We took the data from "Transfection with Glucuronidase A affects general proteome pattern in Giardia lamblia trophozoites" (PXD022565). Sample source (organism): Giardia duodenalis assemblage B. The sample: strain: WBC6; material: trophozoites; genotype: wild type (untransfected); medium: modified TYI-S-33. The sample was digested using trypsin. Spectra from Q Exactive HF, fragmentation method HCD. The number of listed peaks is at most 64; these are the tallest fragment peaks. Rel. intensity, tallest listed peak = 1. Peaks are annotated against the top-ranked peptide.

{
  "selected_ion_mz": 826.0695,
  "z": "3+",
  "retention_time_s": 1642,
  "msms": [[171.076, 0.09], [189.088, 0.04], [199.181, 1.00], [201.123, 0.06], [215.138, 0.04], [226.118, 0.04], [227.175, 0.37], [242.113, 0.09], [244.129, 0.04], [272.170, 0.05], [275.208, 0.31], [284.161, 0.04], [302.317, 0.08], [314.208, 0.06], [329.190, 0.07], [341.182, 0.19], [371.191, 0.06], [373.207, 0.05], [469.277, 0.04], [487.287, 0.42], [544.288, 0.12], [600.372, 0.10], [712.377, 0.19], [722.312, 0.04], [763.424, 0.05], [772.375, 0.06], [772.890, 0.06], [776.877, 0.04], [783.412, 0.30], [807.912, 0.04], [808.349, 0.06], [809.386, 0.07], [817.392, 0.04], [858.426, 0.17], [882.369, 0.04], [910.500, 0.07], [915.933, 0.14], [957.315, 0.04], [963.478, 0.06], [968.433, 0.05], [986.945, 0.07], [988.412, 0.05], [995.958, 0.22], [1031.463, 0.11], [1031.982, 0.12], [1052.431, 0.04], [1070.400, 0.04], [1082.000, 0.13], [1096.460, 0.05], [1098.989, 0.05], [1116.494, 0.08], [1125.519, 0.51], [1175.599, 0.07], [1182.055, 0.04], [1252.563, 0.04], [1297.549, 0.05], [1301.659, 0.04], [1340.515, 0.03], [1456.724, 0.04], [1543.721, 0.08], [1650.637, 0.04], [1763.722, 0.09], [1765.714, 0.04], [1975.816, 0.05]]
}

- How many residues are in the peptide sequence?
  A total of 23 residues.

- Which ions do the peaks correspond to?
  y2+ +KK = 275.208, y4+ +PD = 487.287, y5+ +L = 600.372, y6+ +Y = 763.424, y7+ +F = 910.500, y10+ +GAH = 1175.599, y13+ +GSH = 1456.724, y14++ +S = 772.375, y15++ +A = 807.912, y16++ +T = 858.426, y17++ +D = 915.933, y18++ +C[Carbamidomethyl] = 995.958, y19++ +A = 1031.463, y20++ +T = 1082.000, y21++ +S = 1125.519, y22++ +I = 1182.055, b2+ +II = 227.175, b3+ +S = 314.208, y3-NH3+ = 373.207, y4-H2O+ = 469.277, y18-H2O++ = 986.945, y21-H2O++ = 1116.494, a2+ = 199.181, int ST-H2O = 171.076, int ST = 189.088, int IS = 201.123, int DK = 244.129, int PDK = 341.182

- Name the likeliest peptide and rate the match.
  {"IISTAC[Carbamidomethyl]DTASGSHGAHFYLPDKK": "near certain"}